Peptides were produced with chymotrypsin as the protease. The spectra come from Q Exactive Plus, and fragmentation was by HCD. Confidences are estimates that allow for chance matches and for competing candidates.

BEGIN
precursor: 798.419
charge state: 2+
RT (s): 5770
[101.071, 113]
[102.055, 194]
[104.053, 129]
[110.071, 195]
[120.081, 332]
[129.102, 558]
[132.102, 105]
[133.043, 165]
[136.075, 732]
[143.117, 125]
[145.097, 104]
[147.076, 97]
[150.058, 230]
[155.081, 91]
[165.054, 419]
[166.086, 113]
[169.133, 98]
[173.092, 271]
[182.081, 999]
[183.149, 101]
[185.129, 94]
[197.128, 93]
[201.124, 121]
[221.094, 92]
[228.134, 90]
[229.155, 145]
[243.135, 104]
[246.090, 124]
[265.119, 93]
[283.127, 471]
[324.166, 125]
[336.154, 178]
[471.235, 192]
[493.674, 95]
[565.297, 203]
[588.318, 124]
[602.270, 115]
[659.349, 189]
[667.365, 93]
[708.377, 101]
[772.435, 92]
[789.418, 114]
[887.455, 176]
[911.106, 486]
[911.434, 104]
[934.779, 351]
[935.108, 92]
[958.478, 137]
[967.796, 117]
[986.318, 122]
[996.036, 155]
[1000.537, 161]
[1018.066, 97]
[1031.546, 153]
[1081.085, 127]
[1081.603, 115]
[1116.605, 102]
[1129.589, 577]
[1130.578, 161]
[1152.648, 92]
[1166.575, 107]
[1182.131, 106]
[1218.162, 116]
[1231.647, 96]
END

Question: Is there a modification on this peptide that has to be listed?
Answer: None to report.

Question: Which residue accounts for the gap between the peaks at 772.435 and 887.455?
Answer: Peak-to-peak difference 115.020; matches aspartate (D), residue mass 115.027.

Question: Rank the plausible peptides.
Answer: MNTKLALDLEIATY
Confidence in the match: 99%
Close rivals: -

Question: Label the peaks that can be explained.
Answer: 182.081 -> y1 | 136.075 -> Imm-Y | 1129.589 -> b10 | 283.127 -> y2 | 565.297 -> b10^2+ | 102.055 -> Imm-E | 659.349 -> b6 | 336.154 -> y3-18 | 887.455 -> b8 | 1000.537 -> b9 | 104.053 -> Imm-M | 246.090 -> b2 | 588.318 -> b5 | 789.418 -> prec-18^2+ | 265.119 -> y2-18 | 667.365 -> y12-17^2+ | 772.435 -> b7

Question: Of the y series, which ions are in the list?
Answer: y1 and y2.